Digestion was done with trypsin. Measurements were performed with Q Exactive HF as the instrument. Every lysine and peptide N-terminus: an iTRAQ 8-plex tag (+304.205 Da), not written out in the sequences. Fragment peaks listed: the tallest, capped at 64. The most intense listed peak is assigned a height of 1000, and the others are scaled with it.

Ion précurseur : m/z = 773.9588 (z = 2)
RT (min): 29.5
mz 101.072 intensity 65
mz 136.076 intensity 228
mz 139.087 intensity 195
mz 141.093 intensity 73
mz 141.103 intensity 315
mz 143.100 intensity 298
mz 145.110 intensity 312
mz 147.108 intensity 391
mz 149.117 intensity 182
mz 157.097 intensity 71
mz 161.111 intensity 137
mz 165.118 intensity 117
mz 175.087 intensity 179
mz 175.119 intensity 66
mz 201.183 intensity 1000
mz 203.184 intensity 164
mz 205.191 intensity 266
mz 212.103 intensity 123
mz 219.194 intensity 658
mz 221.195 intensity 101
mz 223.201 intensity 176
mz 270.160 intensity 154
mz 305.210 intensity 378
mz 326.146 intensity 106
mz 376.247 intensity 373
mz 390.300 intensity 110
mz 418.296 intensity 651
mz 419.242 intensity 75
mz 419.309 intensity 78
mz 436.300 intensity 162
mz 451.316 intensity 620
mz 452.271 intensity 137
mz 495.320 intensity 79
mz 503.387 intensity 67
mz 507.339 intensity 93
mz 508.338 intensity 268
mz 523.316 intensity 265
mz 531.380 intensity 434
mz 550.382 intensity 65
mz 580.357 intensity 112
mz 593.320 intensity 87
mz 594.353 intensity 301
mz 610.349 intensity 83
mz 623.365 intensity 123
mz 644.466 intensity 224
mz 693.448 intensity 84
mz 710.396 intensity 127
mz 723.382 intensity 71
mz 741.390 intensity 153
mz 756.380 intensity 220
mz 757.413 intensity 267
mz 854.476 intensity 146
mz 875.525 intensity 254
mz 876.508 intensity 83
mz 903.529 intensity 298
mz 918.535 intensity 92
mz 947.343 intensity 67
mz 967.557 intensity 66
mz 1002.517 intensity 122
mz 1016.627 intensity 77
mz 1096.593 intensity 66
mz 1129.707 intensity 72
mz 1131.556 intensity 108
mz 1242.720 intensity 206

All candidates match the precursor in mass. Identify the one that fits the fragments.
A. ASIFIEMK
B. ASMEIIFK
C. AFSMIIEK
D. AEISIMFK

Result: C, AFSMIIEK. Matches (b and y ions) = 3 for A, 3 for B, 10 for C and 3 for D.

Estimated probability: 0.99
Matched peaks: 451.316 (y1), 305.210 (whole tag), 376.247 (b1), 523.316 (b2), 741.390 (b4), 854.476 (b5), 580.357 (y2), 693.448 (y3), 610.349 (b3), 495.320 (a2), 723.382 (b4-H2O), 1096.593 (b7), 967.557 (b6)